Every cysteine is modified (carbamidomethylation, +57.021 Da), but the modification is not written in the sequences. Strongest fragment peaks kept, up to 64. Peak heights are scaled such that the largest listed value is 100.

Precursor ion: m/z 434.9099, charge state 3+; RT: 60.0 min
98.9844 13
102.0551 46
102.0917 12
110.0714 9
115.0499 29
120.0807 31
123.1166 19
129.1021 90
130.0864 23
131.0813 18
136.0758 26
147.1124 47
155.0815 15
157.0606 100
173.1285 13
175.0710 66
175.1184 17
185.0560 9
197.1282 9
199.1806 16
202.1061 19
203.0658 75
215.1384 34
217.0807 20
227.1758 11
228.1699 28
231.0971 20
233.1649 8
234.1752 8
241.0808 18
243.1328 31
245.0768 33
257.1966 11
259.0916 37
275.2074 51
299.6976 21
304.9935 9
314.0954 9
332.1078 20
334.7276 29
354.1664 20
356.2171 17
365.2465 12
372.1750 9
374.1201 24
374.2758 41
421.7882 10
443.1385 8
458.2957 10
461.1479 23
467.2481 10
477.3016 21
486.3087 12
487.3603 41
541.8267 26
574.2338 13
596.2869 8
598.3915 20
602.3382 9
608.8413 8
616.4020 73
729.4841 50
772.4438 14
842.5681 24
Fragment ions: 147.1124 y1 +K | 275.2074 y2 +K | 374.2758 y3 +V | 487.3603 y4 +I | 616.4020 y5 +E | 729.4841 y6 +L | 365.2465 y6^2 | 842.5681 y7 +L | 421.7882 y7^2 | 486.3087 y8^2 +E | 203.0658 b2 +SD | 332.1078 b3 +E | 461.1479 b4 +E | 574.2338 b5 +L | 129.1021 y1-18 | 130.0864 y1-17 | 257.1966 y2-18 | 598.3915 y5-18 | 299.6976 y5-18^2 | 477.3016 y8-18^2 | 541.8267 y9-18^2 | 185.0560 b2-18 | 314.0954 b3-18 | 443.1385 b4-18 | 175.0710 a2 | 199.1806 int. LL-28 | 215.1384 int. EL-28 | 217.0807 int. DE-28 | 227.1758 int. LL | 228.1699 int. VK | 231.0971 int. EE-28 | 241.0808 int. EE-18 | 243.1328 int. EL | 245.0768 int. DE | 259.0916 int. EE | 354.1664 int. EEL-18 | 356.2171 int. ELL | 372.1750 int. EEL | 374.1201 int. DEE | 102.0551 imm. E
Rank 1: SDEELLEIVKK
How sure: 99%
Also possible: nothing close
Elemental formula: C57H99N13O21
Monoisotopic mass: 1301.7078 Da
Observed mass: 1301.708 Da

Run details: The protein sample was treated with trypsin for digestion. Fragment spectra were generated by HCD and measured on Q Exactive HF-X.